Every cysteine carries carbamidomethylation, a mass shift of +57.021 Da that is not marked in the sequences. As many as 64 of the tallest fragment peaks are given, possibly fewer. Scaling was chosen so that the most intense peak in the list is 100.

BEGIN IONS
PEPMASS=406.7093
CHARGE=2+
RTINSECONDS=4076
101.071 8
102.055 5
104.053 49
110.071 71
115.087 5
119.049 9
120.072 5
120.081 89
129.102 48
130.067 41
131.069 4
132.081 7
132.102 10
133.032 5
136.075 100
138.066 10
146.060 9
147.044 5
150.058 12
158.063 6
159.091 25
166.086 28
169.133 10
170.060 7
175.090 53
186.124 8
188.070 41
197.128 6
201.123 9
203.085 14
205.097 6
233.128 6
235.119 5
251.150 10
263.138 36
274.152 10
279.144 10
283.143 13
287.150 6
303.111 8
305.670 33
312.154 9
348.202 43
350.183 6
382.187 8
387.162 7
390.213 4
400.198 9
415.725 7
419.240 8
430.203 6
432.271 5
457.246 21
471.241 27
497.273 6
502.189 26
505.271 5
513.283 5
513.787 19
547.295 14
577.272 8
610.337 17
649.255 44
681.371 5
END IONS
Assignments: 104.053 = imm(M); 110.071 = imm(H); 120.081 = imm(F); 166.086 = y1; 175.090 = a2; 203.085 = b2; 263.138 = y2; 305.670 = y5^2; 348.202 = internal PLH; 382.187 = y3-H2O; 400.198 = y3; 419.240 = internal APLH; 513.283 = y4; 610.337 = y5; 681.371 = y6
Candidate peptides: {"MAPLHPF": "99%"}
Modified residues: none; Elemental formula: C39H57N9O8S; Monoisotopic mass: 811.4051 Da; Precursor error: -1.3 ppm; Matched intensity: 41%; Cleavages seen: 6 of 6; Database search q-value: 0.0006; Protein: RasGAP-activating-like protein 1 (RASAL1, O95294); Location: 524-530; Precursor neutral mass: 811.404 Da; Residues the ladder does not order: none

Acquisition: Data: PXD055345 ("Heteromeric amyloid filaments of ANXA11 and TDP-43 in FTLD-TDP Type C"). Species: Homo sapiens. Experimental condition: material: prefrontal cortex, sarkosyl-insoluble filament extract; clinical group: FTLD-TDP type C; extract: sarkosyl-insoluble, chymotrypsin digest; fraction: 1. Digestion enzyme: chymotrypsin. Fragmentation: HCD; instrument: Q Exactive Plus.